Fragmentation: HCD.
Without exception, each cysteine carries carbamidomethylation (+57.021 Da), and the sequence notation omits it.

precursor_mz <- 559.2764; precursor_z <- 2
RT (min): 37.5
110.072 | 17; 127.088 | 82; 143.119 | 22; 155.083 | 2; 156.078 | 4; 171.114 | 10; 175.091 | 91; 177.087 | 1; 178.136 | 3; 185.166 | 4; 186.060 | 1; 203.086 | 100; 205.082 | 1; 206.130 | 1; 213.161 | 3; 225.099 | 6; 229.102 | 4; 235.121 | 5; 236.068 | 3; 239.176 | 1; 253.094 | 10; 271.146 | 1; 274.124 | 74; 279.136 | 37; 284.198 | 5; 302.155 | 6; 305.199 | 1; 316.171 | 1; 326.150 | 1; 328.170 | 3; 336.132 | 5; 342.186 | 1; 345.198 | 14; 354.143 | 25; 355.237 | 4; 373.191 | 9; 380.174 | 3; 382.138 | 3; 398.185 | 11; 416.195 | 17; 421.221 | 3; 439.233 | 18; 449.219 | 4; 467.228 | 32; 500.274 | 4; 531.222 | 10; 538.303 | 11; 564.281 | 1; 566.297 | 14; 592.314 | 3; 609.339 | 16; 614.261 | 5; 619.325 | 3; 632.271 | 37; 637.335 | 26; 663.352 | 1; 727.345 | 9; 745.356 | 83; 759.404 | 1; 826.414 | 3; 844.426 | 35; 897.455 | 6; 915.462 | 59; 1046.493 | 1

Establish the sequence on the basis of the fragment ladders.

The precursor m/z of 559.2764 at charge 2+ translates to a neutral mass of 1116.538 Da.

y series, read from the C-terminus, beginning at water plus a proton (19.018):
y2 279.136: +260.118 = a gap that may be L/I + M(+15.99), or P + Y (this step gives no order)
y3 416.195: +137.059 = H
y4 531.222: +115.027 = D
y5 632.271: +101.049 = T
y6 745.356: +113.085 = L/I
y7 844.426: +99.070 = V
y8 915.462: +71.036 = A
From: last y ion; to: whole peptide (MH+); difference: 202.08 = a gap that may be A + M, or T + T (this step gives no order)

b series read N-terminus first; origin at a proton (1.007):
b2 203.086: +202.079 = a gap that may be A + M, or D + S, or T + T (this step gives no order)
b3 274.124: +71.038 = A
b4 373.191: +99.067 = V

These steps get as far as {202.079}AVLTDH{260.118}, leaving the gaps open. Any L could be I.

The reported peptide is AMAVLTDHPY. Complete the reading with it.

202.079 = AM (calculated 202.078)
260.118 = PY (calculated 260.116)
Total: 1116.527 Da calculated, 1116.538 Da from the precursor.

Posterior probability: 0.99
Identified fragments: y2 at 279.136; y3 at 416.195; y4 at 531.222; y5 at 632.271; y6 at 745.356; y7 at 844.426; y8 at 915.462; b2 at 203.086; b3 at 274.124; b4 at 373.191; y3-H2O at 398.185; y5-H2O at 614.261; y6-H2O at 727.345; y7-H2O at 826.414; y8-H2O at 897.455; a2 at 175.091; a4 at 345.198; internal AV-CO at 143.119; internal AV at 171.114; internal VL-CO at 185.166; internal VL at 213.161; internal DH-CO at 225.099; internal HP at 235.121; internal DH at 253.094; internal AVL at 284.198; internal MAV at 302.155; internal TDH-H2O at 336.132; internal TDH at 354.143; internal LTDH at 467.228; imm(H) at 110.072